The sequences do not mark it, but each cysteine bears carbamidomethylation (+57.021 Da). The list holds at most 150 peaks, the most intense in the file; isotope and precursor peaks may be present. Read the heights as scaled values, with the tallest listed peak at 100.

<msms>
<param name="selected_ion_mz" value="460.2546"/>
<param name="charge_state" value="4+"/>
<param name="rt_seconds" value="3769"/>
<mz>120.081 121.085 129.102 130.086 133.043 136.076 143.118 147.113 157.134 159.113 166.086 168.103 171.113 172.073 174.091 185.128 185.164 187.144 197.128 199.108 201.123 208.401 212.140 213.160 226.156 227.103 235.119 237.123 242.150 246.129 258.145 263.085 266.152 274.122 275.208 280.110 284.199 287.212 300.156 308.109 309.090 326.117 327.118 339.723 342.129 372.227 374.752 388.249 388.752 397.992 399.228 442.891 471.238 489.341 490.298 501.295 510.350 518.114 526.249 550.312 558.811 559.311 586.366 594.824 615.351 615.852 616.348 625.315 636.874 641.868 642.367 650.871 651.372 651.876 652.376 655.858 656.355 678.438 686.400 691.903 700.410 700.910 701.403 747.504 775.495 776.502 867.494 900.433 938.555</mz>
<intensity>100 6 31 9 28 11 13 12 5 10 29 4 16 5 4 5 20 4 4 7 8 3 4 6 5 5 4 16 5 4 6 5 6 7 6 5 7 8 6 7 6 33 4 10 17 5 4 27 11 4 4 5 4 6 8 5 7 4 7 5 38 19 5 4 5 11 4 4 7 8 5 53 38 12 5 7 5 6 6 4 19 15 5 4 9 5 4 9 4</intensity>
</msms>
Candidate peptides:
1. RKPKPPAPEDLAVICF (confidence 0.98)
Mods: only the fixed ones
Molecular formula: C84H136N22O22S
Calculated monoisotopic mass: 1836.9920 Da
Explained intensity: 66%
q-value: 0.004
Protein match: Long-chain-fatty-acid--CoA ligase 1 (ACSL1, P33121)
Location: 260-275
Measured neutral mass: 1836.989 Da
Specificity: one end was not made by the enzyme
Order not shown by the fragments: R1-K4, P5-A7, P8-E9
Fragment annotation:
Imm-F: 120.081
Imm-F isotope: 121.085
Imm-C(cam): 133.043
int. AV-CO: 143.118
int. LA-CO: 157.134
y1: 166.086
int. AV: 171.113
int. LA: 185.128
int. VI-CO: 185.164
int. PE-CO: 199.108
int. VI: 213.160
int. KP: 226.156
int. PE: 227.103
int. IC-CO: 246.129
int. PPA: 266.152
int. IC: 274.122
int. LAV: 284.199
int. DLA: 300.156
y2: 326.117
y2 isotope: 327.118
int. PED: 342.129
b7++: 388.249
b7++ isotope: 388.752
b9++: 501.295
b4: 510.350
int. PEDLA: 526.249
b10++: 558.811
b10++ isotope: 559.311
b11++: 615.351
int. PEDLAV: 625.315
b12-H2O++: 641.868
b12-H2O++ isotope: 642.367
b12++: 650.871
b12++ isotope: 651.372
b12++ 2nd isotope: 651.876
b12++ 3rd isotope: 652.376
b13++: 700.410
b13++ isotope: 700.910
b7: 775.495
b7 isotope: 776.502

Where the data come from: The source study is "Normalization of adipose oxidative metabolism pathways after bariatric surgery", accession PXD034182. Sample: Homo sapiens. Tissue lysed in 1% sodium deoxycholate, top-12 serum protein depletion, reduction, alkylation, trypsin in-solution digestion, C18 desalting; nanoLC (Easy-nLC1200, C18) coupled to Q Exactive HF, label-free DDA. Sample conditions: material: subcutaneous abdominal adipose tissue; clinical group: morbid obesity; time: baseline (at surgery). Protease for the digest: trypsin. Instrument = Q Exactive HF; fragmentation = HCD.